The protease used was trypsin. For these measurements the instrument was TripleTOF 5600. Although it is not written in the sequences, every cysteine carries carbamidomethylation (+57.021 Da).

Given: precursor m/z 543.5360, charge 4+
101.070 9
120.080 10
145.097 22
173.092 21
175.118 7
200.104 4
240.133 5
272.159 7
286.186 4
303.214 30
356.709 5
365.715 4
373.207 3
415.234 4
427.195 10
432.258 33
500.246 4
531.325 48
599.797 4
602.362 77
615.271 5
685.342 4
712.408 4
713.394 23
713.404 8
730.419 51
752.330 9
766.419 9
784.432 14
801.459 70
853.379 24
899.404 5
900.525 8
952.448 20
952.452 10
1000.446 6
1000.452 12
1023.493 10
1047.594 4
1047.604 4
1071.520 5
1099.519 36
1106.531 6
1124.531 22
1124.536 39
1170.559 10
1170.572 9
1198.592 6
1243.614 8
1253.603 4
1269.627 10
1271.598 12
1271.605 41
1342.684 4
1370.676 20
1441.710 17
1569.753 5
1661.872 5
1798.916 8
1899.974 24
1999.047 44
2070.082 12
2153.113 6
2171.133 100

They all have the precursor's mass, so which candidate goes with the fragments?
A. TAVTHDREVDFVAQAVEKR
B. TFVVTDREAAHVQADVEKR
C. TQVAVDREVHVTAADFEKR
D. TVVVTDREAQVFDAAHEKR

It's A: TAVTHDREVDFVAQAVEKR. b and y ions with a match: 23 for A, 5 for B, 4 for C and 4 for D.

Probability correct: 99%
Peak identities:
imm Q 101.070
imm F 120.080
a2 145.097
b2 173.092
y1 175.118
int AQ 200.104
b3 272.159
y2-NH3 286.186
y2 303.214
y6-H2O 2+ 356.709
y6 2+ 365.715
b4 373.207
y3-NH3 415.234
y3 432.258
int DREV 500.246
y4 531.325
y5 602.362
y6-H2O 712.408
y6-NH3 713.394
y6 730.419
y7-NH3 784.432
y7 801.459
y8 900.525
y9 1047.594
b10-H2O 1106.531
b10 1124.531
a11 1243.614
b11-H2O 1253.603
b11 1271.605
a12 1342.684
b12 1370.676
b13 1441.710
b14 1569.753
y14 1661.872
y15 1798.916
y16 1899.974
y17 1999.047
y18 2070.082
parent 2171.133